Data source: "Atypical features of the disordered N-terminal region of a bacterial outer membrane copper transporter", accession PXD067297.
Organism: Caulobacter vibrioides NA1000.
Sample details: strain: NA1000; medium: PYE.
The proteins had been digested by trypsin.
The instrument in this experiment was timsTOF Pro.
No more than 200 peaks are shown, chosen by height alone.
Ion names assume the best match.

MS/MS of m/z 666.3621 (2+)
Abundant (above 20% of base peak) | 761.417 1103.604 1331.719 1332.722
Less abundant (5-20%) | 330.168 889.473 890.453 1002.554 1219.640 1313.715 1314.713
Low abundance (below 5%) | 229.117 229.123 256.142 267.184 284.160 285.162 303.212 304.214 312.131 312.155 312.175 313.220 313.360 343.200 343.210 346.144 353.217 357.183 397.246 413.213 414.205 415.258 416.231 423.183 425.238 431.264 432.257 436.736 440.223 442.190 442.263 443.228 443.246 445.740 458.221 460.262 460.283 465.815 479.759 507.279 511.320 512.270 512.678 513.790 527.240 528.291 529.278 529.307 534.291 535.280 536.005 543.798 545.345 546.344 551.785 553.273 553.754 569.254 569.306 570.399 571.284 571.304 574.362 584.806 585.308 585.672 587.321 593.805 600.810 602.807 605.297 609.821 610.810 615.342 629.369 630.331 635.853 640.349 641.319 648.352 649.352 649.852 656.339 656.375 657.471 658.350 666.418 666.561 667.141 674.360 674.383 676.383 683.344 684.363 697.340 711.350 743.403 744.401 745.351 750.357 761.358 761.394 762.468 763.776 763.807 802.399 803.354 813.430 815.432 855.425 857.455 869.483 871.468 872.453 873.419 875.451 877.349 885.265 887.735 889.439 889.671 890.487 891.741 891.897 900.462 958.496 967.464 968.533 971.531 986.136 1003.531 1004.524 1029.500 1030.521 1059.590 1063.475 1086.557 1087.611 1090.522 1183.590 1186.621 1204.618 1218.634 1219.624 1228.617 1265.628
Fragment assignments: 303.212 y2; 432.257 y3; 545.345 y4; 674.383 y5; 761.417 y6; 889.473 y7; 1002.554 y8; 1103.604 y9; 1218.634 y10; 609.821 y10++; 229.117 b2; 330.168 b3; 443.246 b4; 571.304 b5; 658.350 b6; 900.462 b8; 1029.500 b9; 656.375 y5-H2O; 743.403 y6-H2O; 871.468 y7-H2O; 872.453 y7-NH3; 543.798 y9-NH3++; 600.810 y10-H2O++; 312.155 b3-H2O; 425.238 b4-H2O; 641.319 b6-NH3; 584.806 b10-NH3++; 415.258 a4; 1331.719 precursor; 343.200 TLQ internal; 458.221 DTLQ internal; 585.308 b10-NH3++ isotope; 744.401 y6-H2O isotope; 1332.722 precursor isotope
Proposed sequence: LDTLQSEIERK (high)
Elemental formula: C56H98N16O21
Mass error: +0.3 ppm
Bond coverage: 9 of 10
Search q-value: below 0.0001
Measured neutral mass: 1330.710 Da
Residues whose order the peaks leave open: R10-K11